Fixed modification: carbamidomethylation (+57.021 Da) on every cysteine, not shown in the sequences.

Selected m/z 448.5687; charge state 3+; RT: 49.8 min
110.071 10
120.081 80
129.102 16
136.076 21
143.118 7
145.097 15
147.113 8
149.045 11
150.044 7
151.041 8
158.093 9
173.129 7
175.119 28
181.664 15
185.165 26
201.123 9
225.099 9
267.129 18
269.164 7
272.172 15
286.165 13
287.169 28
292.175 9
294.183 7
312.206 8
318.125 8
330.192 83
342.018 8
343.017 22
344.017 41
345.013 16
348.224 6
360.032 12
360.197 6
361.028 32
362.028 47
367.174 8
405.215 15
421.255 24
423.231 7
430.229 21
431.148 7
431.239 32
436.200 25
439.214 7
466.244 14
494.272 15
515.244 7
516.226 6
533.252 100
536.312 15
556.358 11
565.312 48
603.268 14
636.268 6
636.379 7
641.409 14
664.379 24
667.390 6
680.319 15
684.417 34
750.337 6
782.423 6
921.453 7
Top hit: VVSHAAVFPTCR
Match probability: 99%
Next best: none close
PTMs: only the fixed ones
Chemical formula: C59H94N18O16S
Calculated monoisotopic mass: 1342.6816 Da
Precursor error: +2.0 ppm
Matched intensity: 36%
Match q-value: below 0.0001
Taxon: Mycobacterium tuberculosis
Residues the ladder does not order: V1-H4, T10-C11
Interpreted peaks: 175.12 y1 +R, 436.20 y3 +TC, 533.25 y4 +P, 267.13 y4^2, 680.32 y5 +F, 921.45 y8 +AAV, 423.23 b4, 494.27 b5 +A, 565.31 b6 +A, 664.38 b7 +V, 158.09 y1-NH3, 318.13 y2-NH3, 515.24 y4-H2O, 516.23 y4-NH3, 636.38 a7, 367.17 internal SHAA, 110.07 Imm-H, 120.08 Imm-F

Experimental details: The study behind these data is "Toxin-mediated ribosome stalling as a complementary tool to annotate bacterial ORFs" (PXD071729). The sample was sourced from Mycobacterium tuberculosis H37Rv. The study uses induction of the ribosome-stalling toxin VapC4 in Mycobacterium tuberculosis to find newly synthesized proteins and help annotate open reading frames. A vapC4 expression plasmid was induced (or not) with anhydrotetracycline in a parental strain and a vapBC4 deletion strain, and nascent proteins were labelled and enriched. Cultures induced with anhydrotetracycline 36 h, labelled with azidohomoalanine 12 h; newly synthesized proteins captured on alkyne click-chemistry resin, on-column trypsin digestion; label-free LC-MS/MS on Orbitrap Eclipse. The enzyme used for digestion was trypsin. Instrument = Orbitrap Eclipse.